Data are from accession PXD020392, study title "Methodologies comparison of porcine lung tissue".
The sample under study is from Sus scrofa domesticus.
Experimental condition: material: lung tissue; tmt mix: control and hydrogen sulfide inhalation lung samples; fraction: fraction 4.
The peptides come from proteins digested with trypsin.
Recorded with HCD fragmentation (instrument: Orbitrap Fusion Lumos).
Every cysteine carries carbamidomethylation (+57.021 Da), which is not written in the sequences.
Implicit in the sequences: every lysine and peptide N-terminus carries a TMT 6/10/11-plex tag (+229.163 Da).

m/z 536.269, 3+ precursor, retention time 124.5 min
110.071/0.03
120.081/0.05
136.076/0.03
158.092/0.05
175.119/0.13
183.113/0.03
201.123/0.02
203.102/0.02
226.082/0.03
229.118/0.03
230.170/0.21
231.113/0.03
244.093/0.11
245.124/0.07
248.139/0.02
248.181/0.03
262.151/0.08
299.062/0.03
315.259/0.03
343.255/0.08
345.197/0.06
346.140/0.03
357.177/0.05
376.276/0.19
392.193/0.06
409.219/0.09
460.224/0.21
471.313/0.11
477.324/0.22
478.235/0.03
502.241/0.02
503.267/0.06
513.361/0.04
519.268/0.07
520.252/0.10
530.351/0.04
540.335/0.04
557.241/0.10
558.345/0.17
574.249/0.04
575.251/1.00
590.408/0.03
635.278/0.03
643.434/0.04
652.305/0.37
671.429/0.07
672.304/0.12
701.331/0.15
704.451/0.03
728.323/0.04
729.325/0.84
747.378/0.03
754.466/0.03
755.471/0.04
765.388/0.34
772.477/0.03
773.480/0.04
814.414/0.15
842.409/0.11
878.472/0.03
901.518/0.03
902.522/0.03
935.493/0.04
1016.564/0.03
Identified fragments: y1+ 175.119, y2+ 262.151, y3+ 409.219, y5+ 652.305, y6+ 765.388, y7+ 878.472, y8+ 935.493, b1+ 345.197, b2+ 460.224, b3+ 575.251, b4+ 672.304, b5+ 729.325, b6+ 842.409, y1-NH3+ 158.092, y2-NH3+ 245.124, y3-NH3+ 392.193, y4-H2O+ 519.268, y4-NH3+ 520.252, y5-NH3+ 635.278, y6-H2O+ 747.378, b3-H2O+ 557.241, a5+ 701.331, a6+ 814.414, internal-LD-CO 201.123, internal-LD 229.118, internal-DQ 244.093, internal-LDQ 357.177, immonium F 120.081, intact tag 230.170
Putative IDs: {"DDDPGILDQFSR": "99%"}
Chemical formula: C66[13C]4H108N17[15N]O25
Bonds covered: 10 of 11
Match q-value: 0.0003
Neutral mass: 1605.785 Da
Order not shown by the fragments: D8-Q9
Apparently also in the isolation window: LQSLTENLTK, 3+, precursor 535.66. Ions: y1+ 376.276, b2+ 471.313, y2+ 477.324, b3+ 558.345, y3+ 590.408, b4+ 671.429, y4+ 704.451, b5+ 772.477, b6+ 901.518